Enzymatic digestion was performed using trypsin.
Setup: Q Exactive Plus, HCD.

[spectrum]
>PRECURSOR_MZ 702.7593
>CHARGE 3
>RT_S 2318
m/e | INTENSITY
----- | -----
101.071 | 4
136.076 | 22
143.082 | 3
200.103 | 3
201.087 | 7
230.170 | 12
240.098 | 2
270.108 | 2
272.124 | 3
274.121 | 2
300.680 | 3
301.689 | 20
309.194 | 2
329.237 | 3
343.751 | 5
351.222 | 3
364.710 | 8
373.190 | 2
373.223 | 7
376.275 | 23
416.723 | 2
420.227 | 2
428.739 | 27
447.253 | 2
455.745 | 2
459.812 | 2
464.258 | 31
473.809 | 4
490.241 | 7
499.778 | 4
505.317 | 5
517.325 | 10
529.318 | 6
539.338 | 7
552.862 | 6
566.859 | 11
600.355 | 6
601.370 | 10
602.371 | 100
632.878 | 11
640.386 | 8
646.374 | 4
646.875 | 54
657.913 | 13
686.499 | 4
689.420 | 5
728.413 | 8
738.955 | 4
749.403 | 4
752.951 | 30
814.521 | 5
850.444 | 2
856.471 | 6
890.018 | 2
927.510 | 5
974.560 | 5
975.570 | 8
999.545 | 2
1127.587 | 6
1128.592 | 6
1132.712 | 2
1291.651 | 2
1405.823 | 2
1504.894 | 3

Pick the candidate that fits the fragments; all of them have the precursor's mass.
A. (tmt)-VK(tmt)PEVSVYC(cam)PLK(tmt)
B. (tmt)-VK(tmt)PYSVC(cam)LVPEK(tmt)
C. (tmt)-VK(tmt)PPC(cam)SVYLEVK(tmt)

B, i.e. (tmt)-VK(tmt)PYSVC(cam)LVPEK(tmt).

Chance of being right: 0.99
Peak labels: 376.275 is y1, 505.317 is y2, 602.371 is y3, 301.689 is y3++, 351.222 is y4++, 814.521 is y5, 974.560 is y6, 329.237 is b1, 686.499 is b2, 343.751 is b2++, 473.809 is b4++, 517.325 is b5++, 1132.712 is b6, 566.859 is b6++, 646.875 is b7++, 1405.823 is b8, 1504.894 is b9, 752.951 is b9++, 274.121 is internal C(cam)L, 373.190 is internal VC(cam)L, 136.076 is immonium Y, 230.170 is whole tag